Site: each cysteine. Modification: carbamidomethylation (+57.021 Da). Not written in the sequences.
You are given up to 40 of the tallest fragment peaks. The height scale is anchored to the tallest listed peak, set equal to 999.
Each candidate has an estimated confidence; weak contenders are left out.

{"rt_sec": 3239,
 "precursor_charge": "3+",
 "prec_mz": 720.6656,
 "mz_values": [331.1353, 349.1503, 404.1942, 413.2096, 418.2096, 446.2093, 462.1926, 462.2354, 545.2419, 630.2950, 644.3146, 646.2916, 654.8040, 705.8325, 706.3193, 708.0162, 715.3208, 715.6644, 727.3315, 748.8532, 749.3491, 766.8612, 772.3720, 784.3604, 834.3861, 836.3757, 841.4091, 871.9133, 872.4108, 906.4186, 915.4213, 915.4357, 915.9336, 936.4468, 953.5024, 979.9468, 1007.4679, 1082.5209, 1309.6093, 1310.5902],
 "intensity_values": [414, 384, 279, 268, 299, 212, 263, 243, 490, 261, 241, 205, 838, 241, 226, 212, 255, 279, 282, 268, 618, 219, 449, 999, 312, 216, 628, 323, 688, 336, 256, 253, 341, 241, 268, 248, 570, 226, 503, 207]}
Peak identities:
mz,ion
545.2419,y4
644.3146,y5
772.3720,y6
1082.5209,y8
654.8040,y10++
748.8532,y12++
784.3604,y13++
906.4186,y15++
349.1503,b4
331.1353,b4-H2O
646.2916,b7-H2O
834.3861,b9-H2O
Shortlist:
1. FGGSMLASTPEFYQVCHTK - fairly high
Modified residues: only the fixed ones
Formula: C96H142N24O29S2
Theoretical neutral mass: 2158.9816 Da
Precursor error: -3.1 ppm
Bonds covered: 8 of 18
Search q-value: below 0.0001
From protein: Actin-related protein 3 (ACTR3, P61158)
Location: 379-397
Taxon: Homo sapiens
Termini: one end was not made by the enzyme

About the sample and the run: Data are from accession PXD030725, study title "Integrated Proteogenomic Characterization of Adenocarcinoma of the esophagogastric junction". Organism: Homo sapiens. Sample conditions: material: esophagogastric junction tissue. Digestion enzyme: trypsin. The mass spectrometer was autoflex.